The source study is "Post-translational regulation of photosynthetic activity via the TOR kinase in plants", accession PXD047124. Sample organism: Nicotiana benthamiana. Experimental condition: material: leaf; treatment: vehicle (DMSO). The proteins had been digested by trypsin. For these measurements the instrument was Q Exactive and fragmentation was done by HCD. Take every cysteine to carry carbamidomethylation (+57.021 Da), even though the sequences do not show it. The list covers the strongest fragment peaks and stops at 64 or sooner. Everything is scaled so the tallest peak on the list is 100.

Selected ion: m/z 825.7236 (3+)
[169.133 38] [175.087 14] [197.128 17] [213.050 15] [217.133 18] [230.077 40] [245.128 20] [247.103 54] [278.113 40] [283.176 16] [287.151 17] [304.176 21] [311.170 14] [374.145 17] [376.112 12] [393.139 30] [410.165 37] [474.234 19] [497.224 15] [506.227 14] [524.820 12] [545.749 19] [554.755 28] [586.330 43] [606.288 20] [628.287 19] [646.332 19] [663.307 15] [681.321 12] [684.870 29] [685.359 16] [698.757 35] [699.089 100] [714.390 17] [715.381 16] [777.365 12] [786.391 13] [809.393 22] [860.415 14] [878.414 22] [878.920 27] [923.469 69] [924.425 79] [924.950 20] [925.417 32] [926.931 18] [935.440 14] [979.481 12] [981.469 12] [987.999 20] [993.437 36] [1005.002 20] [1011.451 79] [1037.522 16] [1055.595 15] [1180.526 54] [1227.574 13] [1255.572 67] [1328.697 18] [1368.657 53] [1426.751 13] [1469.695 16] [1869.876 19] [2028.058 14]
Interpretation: FRPSSAYDSPFLTTNAGGPVYNN
Match probability: 0.99
Could also be: none
Molecular formula: C111H159N29O36
Error: -0.5 ppm
Bonds covered: 14 of 22
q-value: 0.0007
Precursor neutral mass: 2474.149 Da
Cleavage: one end was not made by the enzyme
Ion assignments:
[169.133 38](int. PV-CO) [175.087 14](n/a) [197.128 17](int. PV) [213.050 15](n/a) [217.133 18](int. PF-CO) [230.077 40](y2-NH3) [245.128 20](int. PF) [247.103 54](y2) [278.113 40](int. YN) [283.176 16](n/a) [287.151 17](b2-NH3) [304.176 21](b2) [311.170 14](int. GGPV) [374.145 17](n/a) [376.112 12](n/a) [393.139 30](y3-NH3) [410.165 37](y3) [474.234 19](int. PVYN) [497.224 15](b9-H2O²⁺) [506.227 14](b9²⁺) [524.820 12](n/a) [545.749 19](b10-H2O²⁺) [554.755 28](b10²⁺) [586.330 43](n/a) [606.288 20](y5) [628.287 19](b11²⁺) [646.332 19](b6) [663.307 15](y6) [681.321 12](n/a) [684.870 29](n/a) [685.359 16](n/a) [698.757 35](n/a) [699.089 100](n/a) [714.390 17](n/a) [715.381 16](n/a) [777.365 12](b14-NH3²⁺) [786.391 13](n/a) [809.393 22](b7) [860.415 14](n/a) [878.414 22](b16²⁺) [878.920 27](b16²⁺+i) [923.469 69](n/a) [924.425 79](b8) [924.950 20](n/a) [925.417 32](n/a) [926.931 18](b18-NH3²⁺) [935.440 14](b18²⁺) [979.481 12](n/a) [981.469 12](n/a) [987.999 20](n/a) [993.437 36](b9-H2O) [1005.002 20](n/a) [1011.451 79](b9) [1037.522 16](n/a) [1055.595 15](n/a) [1180.526 54](n/a) [1227.574 13](a11) [1255.572 67](b11) [1328.697 18](n/a) [1368.657 53](b12) [1426.751 13](n/a) [1469.695 16](b13) [1869.876 19](b18) [2028.058 14](n/a)